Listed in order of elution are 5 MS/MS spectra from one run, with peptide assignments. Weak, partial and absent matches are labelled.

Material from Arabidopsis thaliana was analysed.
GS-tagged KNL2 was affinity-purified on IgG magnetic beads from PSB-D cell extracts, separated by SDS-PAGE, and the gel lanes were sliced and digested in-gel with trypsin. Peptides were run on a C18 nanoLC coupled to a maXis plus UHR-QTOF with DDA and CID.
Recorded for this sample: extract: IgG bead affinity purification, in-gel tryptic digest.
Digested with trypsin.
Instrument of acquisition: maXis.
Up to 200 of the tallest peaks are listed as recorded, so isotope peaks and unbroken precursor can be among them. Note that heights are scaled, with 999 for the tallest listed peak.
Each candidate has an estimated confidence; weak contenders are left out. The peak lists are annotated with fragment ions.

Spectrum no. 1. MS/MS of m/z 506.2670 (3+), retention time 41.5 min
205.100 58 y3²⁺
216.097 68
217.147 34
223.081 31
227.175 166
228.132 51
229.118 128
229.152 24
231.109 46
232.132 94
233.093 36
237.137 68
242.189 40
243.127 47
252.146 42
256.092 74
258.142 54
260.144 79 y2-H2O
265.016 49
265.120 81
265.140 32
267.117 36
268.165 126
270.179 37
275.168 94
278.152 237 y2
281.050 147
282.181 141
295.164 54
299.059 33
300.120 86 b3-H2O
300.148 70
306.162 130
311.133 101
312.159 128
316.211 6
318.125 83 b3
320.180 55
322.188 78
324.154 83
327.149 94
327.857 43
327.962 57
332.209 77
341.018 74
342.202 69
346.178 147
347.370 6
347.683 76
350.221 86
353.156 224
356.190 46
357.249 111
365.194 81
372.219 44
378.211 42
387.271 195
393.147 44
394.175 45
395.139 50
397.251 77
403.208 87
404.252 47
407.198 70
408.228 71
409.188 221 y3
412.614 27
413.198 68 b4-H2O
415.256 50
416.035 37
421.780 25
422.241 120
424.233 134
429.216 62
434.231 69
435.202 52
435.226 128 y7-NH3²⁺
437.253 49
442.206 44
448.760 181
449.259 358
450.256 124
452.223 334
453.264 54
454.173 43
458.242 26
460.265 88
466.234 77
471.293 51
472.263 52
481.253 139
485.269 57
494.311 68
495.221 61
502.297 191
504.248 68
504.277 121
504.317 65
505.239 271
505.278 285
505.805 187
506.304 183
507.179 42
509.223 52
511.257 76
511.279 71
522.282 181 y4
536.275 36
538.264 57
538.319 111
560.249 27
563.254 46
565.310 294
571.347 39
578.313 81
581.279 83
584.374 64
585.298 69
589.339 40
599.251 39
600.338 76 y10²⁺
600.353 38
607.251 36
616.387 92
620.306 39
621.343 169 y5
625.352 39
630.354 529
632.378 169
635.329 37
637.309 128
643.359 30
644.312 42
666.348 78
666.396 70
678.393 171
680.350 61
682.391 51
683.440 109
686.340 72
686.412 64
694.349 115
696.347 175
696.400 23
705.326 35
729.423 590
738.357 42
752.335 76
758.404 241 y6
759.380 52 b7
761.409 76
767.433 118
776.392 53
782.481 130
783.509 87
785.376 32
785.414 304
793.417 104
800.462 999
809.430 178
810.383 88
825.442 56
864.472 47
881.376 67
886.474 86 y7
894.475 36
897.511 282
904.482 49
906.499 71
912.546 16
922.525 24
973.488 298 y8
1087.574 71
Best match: TTDLISQHVIMMK (strong, 90%)
Further peaks fit a co-eluting peptide: IPAVQDLVR (2+, m/z 505.80): 282.181 b3; 387.271 y3; 502.297 y4; 630.354 y5; 729.423 y6; 800.462 y7; 897.511 y8

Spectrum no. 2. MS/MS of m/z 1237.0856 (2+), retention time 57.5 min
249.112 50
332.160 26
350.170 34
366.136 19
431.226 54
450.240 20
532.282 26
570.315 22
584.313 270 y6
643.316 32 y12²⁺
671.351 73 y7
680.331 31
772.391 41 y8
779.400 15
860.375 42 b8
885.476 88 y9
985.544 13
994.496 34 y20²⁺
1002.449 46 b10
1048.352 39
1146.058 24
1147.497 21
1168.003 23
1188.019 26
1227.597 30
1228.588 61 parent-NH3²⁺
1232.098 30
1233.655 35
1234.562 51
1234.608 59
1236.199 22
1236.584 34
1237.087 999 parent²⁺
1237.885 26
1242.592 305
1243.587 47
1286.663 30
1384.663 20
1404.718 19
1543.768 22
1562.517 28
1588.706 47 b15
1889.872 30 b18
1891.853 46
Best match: IEENTAAMAAADDWVLTSPPAGSR (strong, 90%)

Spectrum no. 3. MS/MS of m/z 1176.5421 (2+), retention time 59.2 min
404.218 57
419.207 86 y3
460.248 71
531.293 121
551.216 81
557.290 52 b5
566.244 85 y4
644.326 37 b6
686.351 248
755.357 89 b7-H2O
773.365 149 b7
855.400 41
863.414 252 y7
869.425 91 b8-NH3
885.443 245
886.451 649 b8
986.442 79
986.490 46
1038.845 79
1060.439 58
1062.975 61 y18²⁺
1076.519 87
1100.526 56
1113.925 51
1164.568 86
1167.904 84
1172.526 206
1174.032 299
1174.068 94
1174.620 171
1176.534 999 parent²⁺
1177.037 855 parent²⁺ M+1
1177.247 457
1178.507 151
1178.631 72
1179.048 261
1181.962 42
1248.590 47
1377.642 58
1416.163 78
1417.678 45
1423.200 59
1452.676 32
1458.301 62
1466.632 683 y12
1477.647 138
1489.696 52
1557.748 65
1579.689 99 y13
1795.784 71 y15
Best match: NISELSEIPDEDFPSIM[Oxidation]PM[Oxidation]R (strong, 90%)

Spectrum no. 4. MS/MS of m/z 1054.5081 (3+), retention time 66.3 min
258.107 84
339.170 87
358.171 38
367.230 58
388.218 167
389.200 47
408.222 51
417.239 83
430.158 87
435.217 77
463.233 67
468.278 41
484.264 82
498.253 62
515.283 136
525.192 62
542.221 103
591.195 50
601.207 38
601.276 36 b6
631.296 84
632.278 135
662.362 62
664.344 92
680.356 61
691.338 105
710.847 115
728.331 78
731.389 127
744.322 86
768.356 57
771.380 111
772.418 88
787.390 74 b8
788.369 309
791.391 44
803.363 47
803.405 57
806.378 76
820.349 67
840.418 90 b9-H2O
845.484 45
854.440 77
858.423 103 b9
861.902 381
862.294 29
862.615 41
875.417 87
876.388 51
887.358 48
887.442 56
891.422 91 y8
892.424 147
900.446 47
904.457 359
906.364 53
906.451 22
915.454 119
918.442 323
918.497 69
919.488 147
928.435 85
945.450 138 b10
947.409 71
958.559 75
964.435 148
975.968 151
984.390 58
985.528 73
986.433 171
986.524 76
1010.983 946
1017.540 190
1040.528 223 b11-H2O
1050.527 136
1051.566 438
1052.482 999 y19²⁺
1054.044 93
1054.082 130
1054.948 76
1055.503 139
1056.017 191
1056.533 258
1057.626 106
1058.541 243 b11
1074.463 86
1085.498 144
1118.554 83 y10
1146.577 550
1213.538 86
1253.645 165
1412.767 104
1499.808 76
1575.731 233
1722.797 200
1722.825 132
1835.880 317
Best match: SSSEPLSVASLPPIEGDMM[Oxidation]VVQPDVNDGFK (very weak, 35%); alternatively SSSEPLSVASLPPIEGDM[Oxidation]MVVQPDVNDGFK (very weak, 20%)

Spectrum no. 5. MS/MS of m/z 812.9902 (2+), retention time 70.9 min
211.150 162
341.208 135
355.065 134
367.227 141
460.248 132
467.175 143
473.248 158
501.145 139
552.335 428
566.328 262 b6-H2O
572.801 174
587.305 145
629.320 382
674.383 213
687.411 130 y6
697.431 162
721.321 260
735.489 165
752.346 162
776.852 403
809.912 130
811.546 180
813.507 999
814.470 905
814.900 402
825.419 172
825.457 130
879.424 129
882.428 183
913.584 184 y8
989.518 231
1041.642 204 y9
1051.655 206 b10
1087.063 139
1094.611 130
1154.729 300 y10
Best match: AQVTALQLIIGTLQR (strong, 90%)